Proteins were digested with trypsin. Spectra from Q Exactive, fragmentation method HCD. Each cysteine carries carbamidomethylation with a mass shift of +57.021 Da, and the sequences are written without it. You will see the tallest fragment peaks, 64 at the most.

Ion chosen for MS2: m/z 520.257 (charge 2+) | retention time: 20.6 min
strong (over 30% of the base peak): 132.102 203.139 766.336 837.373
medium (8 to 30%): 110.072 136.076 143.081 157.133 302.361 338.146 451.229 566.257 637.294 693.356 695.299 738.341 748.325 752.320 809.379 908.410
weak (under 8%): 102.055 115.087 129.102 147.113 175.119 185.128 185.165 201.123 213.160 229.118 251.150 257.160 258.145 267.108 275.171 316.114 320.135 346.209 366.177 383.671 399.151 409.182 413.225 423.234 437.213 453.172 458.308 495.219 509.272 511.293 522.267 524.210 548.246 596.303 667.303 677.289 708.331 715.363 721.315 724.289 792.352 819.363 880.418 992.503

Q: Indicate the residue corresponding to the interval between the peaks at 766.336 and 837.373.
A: Gap 71.037: alanine (A), residue mass 71.037.

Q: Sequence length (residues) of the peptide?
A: 10 residues.

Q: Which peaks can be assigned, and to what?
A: [(132.102, "y1"), (837.373, "b8"), (766.336, "b7"), (203.139, "y2"), (566.257, "b5"), (695.299, "b6"), (338.146, "b3"), (110.072, "Imm-H"), (908.410, "b9"), (451.229, "b4"), (143.081, "internal AA"), (809.379, "a8"), (748.325, "b7-H2O"), (738.341, "a7"), (201.123, "internal LD-CO"), (115.087, "internal AA-CO"), (251.150, "internal HL"), (495.219, "internal EHLD"), (819.363, "b8-H2O"), (677.289, "b6-H2O"), (229.118, "internal LD"), (366.177, "internal HLD"), (267.108, "internal EH"), (548.246, "b5-H2O"), (423.234, "a4"), (667.303, "a6"), (383.671, "b7++"), (320.135, "b3-H2O"), (185.128, "y2-H2O"), (316.114, "internal DEA"), (102.055, "Imm-E"), (880.418, "a9")]

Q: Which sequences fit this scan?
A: AEHLDEAAAL
ID confidence: 0.99

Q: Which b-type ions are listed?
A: b3, b4, b5, b6, b7, b8 and b9.

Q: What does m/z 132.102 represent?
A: m/z 132.102 is y1: the last residue (L), charge 1+.